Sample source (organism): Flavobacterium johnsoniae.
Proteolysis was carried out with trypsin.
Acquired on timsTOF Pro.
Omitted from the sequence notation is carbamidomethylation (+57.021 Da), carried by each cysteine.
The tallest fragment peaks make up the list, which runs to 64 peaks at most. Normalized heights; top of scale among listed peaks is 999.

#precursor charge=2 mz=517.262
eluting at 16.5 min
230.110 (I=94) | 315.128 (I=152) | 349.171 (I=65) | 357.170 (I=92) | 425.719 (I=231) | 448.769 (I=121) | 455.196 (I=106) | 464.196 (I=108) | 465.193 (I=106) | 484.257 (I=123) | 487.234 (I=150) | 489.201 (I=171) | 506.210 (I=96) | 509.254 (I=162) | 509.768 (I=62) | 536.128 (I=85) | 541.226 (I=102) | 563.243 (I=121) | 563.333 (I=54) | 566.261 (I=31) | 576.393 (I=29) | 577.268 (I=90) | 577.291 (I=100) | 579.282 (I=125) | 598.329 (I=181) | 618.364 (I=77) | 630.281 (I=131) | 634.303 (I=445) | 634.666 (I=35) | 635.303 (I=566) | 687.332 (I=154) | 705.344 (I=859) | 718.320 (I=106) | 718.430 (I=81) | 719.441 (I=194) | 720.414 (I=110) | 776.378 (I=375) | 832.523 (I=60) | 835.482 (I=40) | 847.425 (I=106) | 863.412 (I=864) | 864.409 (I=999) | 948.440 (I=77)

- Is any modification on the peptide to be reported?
  No, nothing to report.

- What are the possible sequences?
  {"AVSAAGLDDSK": "very high, 99%"}

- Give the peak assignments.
  - 863.412: y9
- 705.344: y7
- 634.303: y6
- 776.378: y8
- 687.332: y7-H2O
- 464.196: y4
- 577.291: y5
- 349.171: y3